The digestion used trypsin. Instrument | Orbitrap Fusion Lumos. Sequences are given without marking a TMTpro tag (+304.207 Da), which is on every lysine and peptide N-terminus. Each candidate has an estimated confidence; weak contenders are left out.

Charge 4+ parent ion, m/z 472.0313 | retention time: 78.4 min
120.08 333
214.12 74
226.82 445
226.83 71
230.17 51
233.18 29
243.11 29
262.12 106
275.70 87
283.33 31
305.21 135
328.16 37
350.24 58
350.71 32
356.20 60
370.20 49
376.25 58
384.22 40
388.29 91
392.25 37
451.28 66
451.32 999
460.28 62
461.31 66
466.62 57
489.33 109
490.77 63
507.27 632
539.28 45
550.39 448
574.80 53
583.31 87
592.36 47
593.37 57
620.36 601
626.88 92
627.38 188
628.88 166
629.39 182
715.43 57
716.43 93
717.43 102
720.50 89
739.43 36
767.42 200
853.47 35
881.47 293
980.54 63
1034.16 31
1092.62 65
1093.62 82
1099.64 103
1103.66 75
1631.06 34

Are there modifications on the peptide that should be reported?
No modifications to list.

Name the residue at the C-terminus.
Residue: lysine (K).

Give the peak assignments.
451.32 y_1 +K | 550.39 y_2 +V | 275.70 y_2 2+ | 720.50 y_4 +GI | 392.25 b_1 +S | 507.27 b_2 +D | 620.36 b_3 +L | 767.42 b_4 +F | 881.47 b_5 +N | 980.54 b_6 +V | 592.36 a_3 | 739.43 a_4 | 853.47 a_5 | 214.12 int(NV) | 243.11 int(NAG) | 262.12 int(FN) | 328.16 int(NVN) | 120.08 immonium F | 305.21 cleaved tag

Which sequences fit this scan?
SDLFNVNAGIVK
Reliability: 99%

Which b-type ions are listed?
b1, b2, b3, b4, b5 and b6.